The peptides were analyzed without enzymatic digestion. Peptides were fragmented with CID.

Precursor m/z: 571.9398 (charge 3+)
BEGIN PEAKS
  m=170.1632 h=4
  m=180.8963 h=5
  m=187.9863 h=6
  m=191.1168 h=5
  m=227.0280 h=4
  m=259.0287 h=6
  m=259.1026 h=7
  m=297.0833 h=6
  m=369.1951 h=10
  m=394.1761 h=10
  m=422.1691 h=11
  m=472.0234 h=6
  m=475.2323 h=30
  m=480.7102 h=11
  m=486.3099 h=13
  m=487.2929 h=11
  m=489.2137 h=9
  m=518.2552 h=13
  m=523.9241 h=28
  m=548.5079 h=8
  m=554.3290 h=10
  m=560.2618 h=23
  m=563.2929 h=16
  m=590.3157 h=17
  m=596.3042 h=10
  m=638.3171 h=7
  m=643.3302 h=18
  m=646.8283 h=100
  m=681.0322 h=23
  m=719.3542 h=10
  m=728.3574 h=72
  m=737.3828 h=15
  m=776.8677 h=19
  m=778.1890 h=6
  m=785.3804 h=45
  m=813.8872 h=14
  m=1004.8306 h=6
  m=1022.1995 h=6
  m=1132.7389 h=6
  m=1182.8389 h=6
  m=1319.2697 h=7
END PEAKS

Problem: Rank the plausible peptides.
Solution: SGNYTKGGPDFSNLEK
P(correct): 0.99

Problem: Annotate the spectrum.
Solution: 590.3157 = y5 | 737.3828 = y6 | 369.1951 = y6++ | 475.2323 = y8++ | 596.3042 = y11++ | 646.8283 = y12++ | 728.3574 = y13++ | 785.3804 = y14++ | 523.9241 = y14+++ | 813.8872 = y15++ | 259.1026 = b3 | 422.1691 = b4 | 489.2137 = b10++ | 638.3171 = y12-NH3++ | 719.3542 = y13-H2O++ | 776.8677 = y14-NH3++ | 480.7102 = b10-NH3++